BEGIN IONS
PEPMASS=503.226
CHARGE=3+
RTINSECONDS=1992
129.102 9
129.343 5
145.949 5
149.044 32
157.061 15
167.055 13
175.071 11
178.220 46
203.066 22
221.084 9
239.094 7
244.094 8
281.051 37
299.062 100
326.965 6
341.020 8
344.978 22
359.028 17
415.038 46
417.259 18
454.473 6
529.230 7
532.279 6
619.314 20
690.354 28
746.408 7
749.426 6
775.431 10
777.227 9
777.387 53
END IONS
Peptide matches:
  SDADENVSASDK[+114.0429]R, 99%
Formula: C57H94N20O28 | Monoisotopic mass: 1506.6546 Da | Intensity explained: 27% | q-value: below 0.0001 | Species: Homo sapiens | Neutral mass: 1506.656 Da
Interpreted peaks: y6 777.387, y5 690.354, b2 203.066, y4 619.314, y2 417.259, a2 175.071, y3 532.279

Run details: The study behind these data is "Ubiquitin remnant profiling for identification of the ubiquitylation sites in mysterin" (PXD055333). Biological source: Homo sapiens. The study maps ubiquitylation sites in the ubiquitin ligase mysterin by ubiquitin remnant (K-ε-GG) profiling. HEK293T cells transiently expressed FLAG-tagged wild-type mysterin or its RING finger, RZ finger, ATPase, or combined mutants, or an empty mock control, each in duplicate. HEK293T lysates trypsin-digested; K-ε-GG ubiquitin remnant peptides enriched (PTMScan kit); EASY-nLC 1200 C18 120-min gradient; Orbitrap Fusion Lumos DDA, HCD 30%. Experimental condition: strain: HEK293T; material: cells; genotype: mysterin wild type overexpression; extract: K-ε-GG ubiquitin remnant peptide enrichment. Protein digestion was performed with trypsin. MS2 spectra: HCD, acquired on Orbitrap Fusion Lumos.